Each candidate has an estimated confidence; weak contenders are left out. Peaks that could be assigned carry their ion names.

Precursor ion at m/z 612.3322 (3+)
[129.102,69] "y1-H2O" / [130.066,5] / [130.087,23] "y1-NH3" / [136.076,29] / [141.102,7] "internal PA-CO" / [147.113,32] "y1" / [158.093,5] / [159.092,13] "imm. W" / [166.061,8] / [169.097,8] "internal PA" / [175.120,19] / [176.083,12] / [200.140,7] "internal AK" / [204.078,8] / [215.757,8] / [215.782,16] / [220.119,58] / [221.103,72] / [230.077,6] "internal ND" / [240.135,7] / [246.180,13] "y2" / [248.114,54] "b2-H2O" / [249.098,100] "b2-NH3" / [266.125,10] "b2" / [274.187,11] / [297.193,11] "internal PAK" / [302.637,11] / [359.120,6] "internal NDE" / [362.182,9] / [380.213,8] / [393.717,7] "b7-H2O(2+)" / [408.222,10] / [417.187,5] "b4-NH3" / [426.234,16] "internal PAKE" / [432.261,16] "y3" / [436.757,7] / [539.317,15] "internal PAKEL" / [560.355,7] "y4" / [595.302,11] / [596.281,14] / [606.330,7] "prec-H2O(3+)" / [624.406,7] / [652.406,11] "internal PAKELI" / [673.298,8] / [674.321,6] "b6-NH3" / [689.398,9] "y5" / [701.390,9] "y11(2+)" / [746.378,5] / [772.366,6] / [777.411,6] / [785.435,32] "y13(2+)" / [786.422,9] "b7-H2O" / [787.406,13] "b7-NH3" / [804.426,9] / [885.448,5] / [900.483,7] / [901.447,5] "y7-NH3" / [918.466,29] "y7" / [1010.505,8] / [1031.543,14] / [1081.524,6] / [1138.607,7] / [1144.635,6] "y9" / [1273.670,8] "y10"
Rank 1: QHPAKELINDEKWVK (confidence 0.99)
Chemical formula: C83H131N23O24
Calculated mass: 1833.9737 Da
Error: +0.6 ppm
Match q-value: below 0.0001
Source protein: Malate dehydrogenase, cytoplasmic (EmuJ_000417100, A0A068Y451)
Neutral mass: 1833.975 Da
Order taken from the database: Q1-H2, P3-A4, N9-D10

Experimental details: Source species: Echinococcus multilocularis. Sample details: material: metacestode vesicle tissue; method: nanoLC C18, Q Exactive, data-dependent label-free. The proteins were cleaved with trypsin. The spectra were recorded with HCD fragmentation.